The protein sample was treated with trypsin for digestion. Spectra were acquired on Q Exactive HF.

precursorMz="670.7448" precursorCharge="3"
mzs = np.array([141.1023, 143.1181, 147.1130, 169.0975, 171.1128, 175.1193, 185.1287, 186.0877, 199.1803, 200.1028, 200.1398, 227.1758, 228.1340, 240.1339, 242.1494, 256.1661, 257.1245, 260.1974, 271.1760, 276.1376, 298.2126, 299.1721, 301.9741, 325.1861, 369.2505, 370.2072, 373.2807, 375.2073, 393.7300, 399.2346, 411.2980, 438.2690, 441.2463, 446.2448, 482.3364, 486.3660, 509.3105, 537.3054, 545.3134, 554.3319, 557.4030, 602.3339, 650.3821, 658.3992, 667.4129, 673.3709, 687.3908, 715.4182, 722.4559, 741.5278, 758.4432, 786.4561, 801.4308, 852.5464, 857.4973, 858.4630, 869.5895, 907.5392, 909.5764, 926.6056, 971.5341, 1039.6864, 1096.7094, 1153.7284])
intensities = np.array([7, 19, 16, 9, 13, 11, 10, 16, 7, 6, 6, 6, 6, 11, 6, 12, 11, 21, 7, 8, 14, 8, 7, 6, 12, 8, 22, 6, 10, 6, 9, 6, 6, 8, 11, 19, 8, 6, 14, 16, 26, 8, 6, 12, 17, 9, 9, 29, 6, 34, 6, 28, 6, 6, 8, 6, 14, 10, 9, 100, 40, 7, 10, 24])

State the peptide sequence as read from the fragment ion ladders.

The uncharged mass of the precursor at m/z 670.7448 (3+) is 2009.213 Da.

The y-ion series, read from the C-terminus, with a start of 19.018 (water plus a proton):
y1 147.1130: +128.0952 = K
y2 260.1974: +113.0844 = L/I
y3 373.2807: +113.0833 = L/I
y4 486.3660: +113.0853 = L/I
y5 557.4030: +71.0370 = A
y7 741.5278: +184.1248 = a gap consistent with A + L/I
y8 869.5895: +128.0617 = Q
y9 926.6056: +57.0161 = G
y10 1039.6864: +113.0808 = L/I
y11 1096.7094: +57.0230 = G
y12 1153.7284: +57.0190 = G
What is left from the last y ion to MH+: 856.49 = an open gap

b series, N-terminal residue first, counted from a proton (1.007):
b2 276.1376: +275.1303 = a gap consistent with F + Q, or K + M(+15.99)
b3 375.2073: +99.0697 = V
b4 446.2448: +71.0375 = A
b5 545.3134: +99.0686 = V
b6 658.3992: +113.0858 = L/I
b7 715.4182: +57.0190 = G
b8 786.4561: +71.0379 = A
b9 857.4973: +71.0412 = A
b 971.5341: +114.0368 = maybe N, or G + G

That gives [275.1303 Da]VAVLGAAGGLGQ[184.1248 Da]ALLLK; these steps do not settle the rest. Mass does not tell L from I, so L stands for either.

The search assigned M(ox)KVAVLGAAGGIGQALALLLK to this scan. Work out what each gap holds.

The gap of 275.1303 is M(ox)K, calculated 275.130.
The gap of 184.1248 is AL, calculated 184.121.
Peptide mass: 2009.207 Da (calculated).

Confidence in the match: 0.99
Peaks accounted for:
| m/z | ion |
|---|---|
| 143.12 | VA-CO internal |
| 147.11 | y1+ |
| 171.11 | VA internal |
| 185.13 | AL internal |
| 186.09 | GQ internal |
| 199.18 | LL-CO internal |
| 200.10 | QA internal |
| 227.18 | LL internal |
| 228.13 | GGI internal |
| 242.15 | LGA internal |
| 256.17 | ALA internal |
| 257.12 | GQA internal |
| 260.20 | y2+ |
| 276.14 | b2+ |
| 298.21 | LAL internal |
| 299.17 | IGQ internal |
| 369.25 | ALAL internal |
| 370.21 | IGQA internal |
| 373.28 | y3+ |
| 375.21 | b3+ |
| 393.73 | b8++ |
| 411.30 | LALL internal |
| 446.24 | b4+ |
| 486.37 | y4+ |
| 545.31 | b5+ |
| 557.40 | y5+ |
| 658.40 | b6+ |
| 715.42 | b7+ |
| 722.46 | b8-CH4SO+ |
| 741.53 | y7+ |
| 786.46 | b8+ |
| 857.50 | b9+ |
| 869.59 | y8+ |
| 907.54 | b11-CH4SO+ |
| 909.58 | y9-NH3+ |
| 926.61 | y9+ |
| 971.53 | b11+ |
| 1039.69 | y10+ |
| 1096.71 | y11+ |
| 1153.73 | y12+ |